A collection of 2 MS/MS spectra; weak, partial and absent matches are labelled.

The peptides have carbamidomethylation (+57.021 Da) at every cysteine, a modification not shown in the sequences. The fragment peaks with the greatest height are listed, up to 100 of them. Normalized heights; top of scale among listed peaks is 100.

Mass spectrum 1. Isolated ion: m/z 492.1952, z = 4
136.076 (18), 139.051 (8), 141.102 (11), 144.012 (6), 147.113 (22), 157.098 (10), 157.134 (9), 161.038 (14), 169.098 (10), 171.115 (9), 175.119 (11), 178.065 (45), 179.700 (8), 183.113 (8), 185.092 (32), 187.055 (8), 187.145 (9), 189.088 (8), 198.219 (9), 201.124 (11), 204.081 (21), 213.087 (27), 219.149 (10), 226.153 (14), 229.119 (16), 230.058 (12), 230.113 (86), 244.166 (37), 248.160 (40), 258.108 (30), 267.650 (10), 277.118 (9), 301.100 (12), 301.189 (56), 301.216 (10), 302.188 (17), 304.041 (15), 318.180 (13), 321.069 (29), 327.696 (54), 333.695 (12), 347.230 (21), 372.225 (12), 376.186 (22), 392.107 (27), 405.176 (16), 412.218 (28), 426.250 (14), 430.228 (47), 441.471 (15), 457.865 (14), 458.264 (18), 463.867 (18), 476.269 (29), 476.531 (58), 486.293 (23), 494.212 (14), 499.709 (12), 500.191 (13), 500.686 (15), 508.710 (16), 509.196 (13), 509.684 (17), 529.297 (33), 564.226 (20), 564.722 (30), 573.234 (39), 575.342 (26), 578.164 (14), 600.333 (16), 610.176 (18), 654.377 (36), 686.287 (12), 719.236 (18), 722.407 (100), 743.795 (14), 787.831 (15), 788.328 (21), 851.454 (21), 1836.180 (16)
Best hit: CCAADDKEACFAVEGPK and a potassium ion in place of a proton (+37.956 Da), position not fixed by the fragments, probability 90%
Peak labels: y1 147.113, y2 244.166, y3 301.189, y4 430.228, y5 529.297, y6 600.333, y10++ 573.234, y14++ 787.831, b2 321.069, b3 392.107, b5 578.164, b10++ 610.176, b12++ 719.236, y2-H2O 226.153, y4-H2O 412.218, y10-H2O++ 564.226, y10-NH3++ 564.722, y12-NH3++ 686.287, y13-NH3++ 743.795, internal AAD 258.108, internal FAV 318.180, y3 M+1 302.188, y14++ M+1 788.328

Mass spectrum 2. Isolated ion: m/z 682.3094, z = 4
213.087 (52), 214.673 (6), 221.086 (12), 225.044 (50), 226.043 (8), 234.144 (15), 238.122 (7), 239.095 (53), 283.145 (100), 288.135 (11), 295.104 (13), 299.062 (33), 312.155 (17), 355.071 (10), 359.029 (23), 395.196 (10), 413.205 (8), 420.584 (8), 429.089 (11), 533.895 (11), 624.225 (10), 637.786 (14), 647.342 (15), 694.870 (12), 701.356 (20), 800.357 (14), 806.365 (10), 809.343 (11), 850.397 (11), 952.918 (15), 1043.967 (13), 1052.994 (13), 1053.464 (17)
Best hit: YFPDVTVTWEVDGTTQTTGIENSK, carrying a calcium ion in place of two protons (+37.947 Da) at an undetermined site, probability 40%
Peak labels: y2 234.144, y6 647.342, y15++ 809.343, y17++ 952.918, y19++ 1052.994, y15-H2O++ 800.357, y19-H2O++ 1043.967, a2 283.145, internal PDV 312.155, internal PDVT 413.205

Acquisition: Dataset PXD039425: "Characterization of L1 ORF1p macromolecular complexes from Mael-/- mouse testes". Sampled organism(s): Mus musculus. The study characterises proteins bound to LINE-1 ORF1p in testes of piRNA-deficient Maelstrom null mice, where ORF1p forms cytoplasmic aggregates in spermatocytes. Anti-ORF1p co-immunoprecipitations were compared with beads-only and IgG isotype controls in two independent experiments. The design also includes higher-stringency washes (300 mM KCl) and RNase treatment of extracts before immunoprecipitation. Anti-ORF1p antibody on Dynabeads M-270 Epoxy, testis extracts; beads dissolved in SDS/DTT, in-solution trypsin digestion, desalting; nanoLC (UltiMate 3000, PicoFrit C18, 3-36% acetonitrile) on Q Exactive; Proteome Discoverer SEQUEST, PSM counts. Conditions of this sample: strain: C57BL/6; material: testis extract; genotype: Mael knockout; time: 3 months of age; treatment: IgG isotype control pull-down; rnase treatment: none. Proteins were subjected to digestion with trypsin. Mass spectrometer: Q Exactive. Fragmentation method: HCD.